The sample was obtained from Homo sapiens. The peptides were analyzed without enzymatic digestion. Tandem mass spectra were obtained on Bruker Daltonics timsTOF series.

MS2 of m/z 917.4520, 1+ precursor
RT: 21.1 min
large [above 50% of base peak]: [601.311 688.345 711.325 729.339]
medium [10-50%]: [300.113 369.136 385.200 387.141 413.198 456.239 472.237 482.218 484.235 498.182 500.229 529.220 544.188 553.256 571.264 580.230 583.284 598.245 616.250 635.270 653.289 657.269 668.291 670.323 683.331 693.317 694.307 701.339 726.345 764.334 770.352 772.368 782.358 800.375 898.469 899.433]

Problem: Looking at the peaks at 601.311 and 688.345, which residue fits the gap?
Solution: A gap of 87.034 fits serine (S), residue mass 87.032.

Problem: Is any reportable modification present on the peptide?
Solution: No, nothing to report.

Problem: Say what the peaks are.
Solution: 601.31 -> y6 | 688.35 -> y7 | 529.22 -> b5 | 616.25 -> b6 | 729.34 -> b7 | 800.38 -> b8 | 670.32 -> y7-H2O | 598.25 -> b6-H2O | 711.33 -> b7-H2O | 782.36 -> b8-H2O | 701.34 -> a7 | 772.37 -> a8 | 899.43 -> parent-H2O | 300.11 -> internal SPD | 387.14 -> internal SPDS | 413.20 -> internal PDSL | 484.24 -> internal PDSLA

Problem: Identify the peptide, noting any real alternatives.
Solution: TQSPDSLAV (almost certain)